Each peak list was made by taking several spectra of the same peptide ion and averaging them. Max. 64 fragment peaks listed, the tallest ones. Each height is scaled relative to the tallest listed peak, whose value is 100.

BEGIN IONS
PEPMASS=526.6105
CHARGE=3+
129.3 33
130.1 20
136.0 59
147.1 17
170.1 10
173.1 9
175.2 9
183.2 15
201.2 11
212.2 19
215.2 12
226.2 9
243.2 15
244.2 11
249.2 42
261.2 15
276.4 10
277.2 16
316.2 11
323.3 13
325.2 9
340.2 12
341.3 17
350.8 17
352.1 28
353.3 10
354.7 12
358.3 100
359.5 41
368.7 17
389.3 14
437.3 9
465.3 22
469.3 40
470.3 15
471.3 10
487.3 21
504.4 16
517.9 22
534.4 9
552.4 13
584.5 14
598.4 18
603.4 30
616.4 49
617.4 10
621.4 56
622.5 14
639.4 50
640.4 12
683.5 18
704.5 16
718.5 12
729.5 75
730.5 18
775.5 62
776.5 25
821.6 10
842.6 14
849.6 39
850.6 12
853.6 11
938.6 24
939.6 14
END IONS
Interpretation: VDHLSSPLLEEPNK (near certain, 99%)
Modified residues: none; Molecular formula: C69H112N18O24; Intensity explained: 49%; Cleavages seen: 12 of 13; Order not fixed by the main ion series: V1-D2
Explained peaks: {"147.1": "y1", "215.2": "b2", "261.2": "y2", "340.2": "y3-H2O", "341.3": "y3-NH3", "352.1": "b3", "353.3": "b3 iso1", "358.3": "y3", "368.7": "b7(2+)", "437.3": "a4", "465.3": "b4", "469.3": "y4-H2O", "487.3": "y4", "552.4": "b5", "598.4": "y5-H2O", "616.4": "y5", "617.4": "y5 iso1", "621.4": "b6-H2O", "622.5": "b6-H2O iso1", "639.4": "b6", "640.4": "b6 iso1", "729.5": "y6", "730.5": "y6 iso1", "842.6": "y7", "849.6": "b8", "850.6": "b8 iso1"}

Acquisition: The sample is from Zea mays. MS/MS fragmentation: HCD. Fragments were measured at unit resolution, so match them within 0.5 m/z.